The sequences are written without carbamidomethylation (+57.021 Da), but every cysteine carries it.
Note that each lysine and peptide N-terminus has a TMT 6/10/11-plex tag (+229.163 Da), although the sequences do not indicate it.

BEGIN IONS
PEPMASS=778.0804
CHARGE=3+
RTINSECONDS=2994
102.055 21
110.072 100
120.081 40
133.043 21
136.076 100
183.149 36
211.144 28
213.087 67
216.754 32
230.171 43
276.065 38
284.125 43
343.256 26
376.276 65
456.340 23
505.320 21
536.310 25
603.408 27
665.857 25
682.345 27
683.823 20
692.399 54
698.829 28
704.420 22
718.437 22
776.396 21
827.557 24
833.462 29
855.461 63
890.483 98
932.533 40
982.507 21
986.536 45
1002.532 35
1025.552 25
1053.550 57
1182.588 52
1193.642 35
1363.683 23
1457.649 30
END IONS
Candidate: EVVFLDFNHFYGMQK
Probability: 99%
Mods: only the fixed ones
Precursor mass error: +2.8 ppm
Backbone bonds with an ion: 7 of 14
Protein match: Phosphatidylinositol-specific phospholipase C, X domain containing 3 (Plcxd3, D4A1H2)
Position in protein: 138-152
Species: Rattus norvegicus
Observed mass: 2331.219 Da
Peaks accounted for:
  102.055 immonium E
  110.072 immonium H
  120.081 immonium F
  136.076 immonium Y
  230.171 whole tag
  376.276 y1
  665.857 b9++
  692.399 y4
  704.420 b4
  855.461 y5
  932.533 b6
  1002.532 y6
  1193.642 b8

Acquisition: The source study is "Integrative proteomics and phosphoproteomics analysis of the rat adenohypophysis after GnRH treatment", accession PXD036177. In terms of species, the sample is from Rattus norvegicus. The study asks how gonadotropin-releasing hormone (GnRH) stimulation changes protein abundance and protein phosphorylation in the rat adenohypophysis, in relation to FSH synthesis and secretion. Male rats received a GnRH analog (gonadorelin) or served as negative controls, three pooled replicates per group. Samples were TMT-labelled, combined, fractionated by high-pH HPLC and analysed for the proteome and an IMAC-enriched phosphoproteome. Sample conditions: material: adenohypophysis; multiplexed conditions: negative control and GnRH (gonadorelin) treated. Proteolytic enzyme: trypsin. Instrument: Q Exactive HF, HCD.